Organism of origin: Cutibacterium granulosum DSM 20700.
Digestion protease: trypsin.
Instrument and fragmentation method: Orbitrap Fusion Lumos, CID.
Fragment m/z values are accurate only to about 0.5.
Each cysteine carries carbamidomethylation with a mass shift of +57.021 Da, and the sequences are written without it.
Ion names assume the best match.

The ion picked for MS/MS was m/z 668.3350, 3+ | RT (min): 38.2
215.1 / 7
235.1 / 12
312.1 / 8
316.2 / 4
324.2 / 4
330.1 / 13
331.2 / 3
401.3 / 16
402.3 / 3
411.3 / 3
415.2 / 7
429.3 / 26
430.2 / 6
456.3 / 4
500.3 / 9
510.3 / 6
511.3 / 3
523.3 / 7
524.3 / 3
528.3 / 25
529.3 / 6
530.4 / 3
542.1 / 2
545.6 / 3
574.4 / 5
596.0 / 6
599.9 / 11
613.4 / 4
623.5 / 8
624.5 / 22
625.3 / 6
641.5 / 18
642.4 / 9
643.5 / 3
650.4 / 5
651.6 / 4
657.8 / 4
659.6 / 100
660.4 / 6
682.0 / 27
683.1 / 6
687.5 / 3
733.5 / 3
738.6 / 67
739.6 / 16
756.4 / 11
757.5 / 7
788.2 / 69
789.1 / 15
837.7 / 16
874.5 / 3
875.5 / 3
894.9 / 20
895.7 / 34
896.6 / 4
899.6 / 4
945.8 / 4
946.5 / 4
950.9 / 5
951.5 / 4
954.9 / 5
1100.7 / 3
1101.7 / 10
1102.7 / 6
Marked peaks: 456.3 [y4], 596.0 [y11 2+], 624.5 [y12 2+], 682.0 [y13 2+], 738.6 [y14 2+], 788.2 [y15 2+], 837.7 [y16 2+], 894.9 [y17 2+], 330.1 [b3], 429.3 [b4], 528.3 [b5], 641.5 [b6], 756.4 [b7], 312.1 [b3-H2O], 411.3 [b4-H2O], 510.3 [b5-H2O], 401.3 [a4], 500.3 [a5], 613.4 [a6], 430.2 [b4 isotope], 511.3 [b5-H2O isotope], 529.3 [b5 isotope], 642.4 [b6 isotope], 757.5 [b7 isotope]
Possible sequences:
1) LTDVVLDGTTSCATISHGR (99%)
PTMs: only the fixed ones
Molecular formula: C82H139N25O31S
Calculated monoisotopic mass: 2001.9790 Da
Intensity explained: 54%
Bonds covered: 8 of 18
Protein: UDP-N-acetylmuramate--L-alanine ligase (murC, U1GH24)
Residues: 258-276
Order not shown by the fragments: L1-T2, T9-I15, S16-R19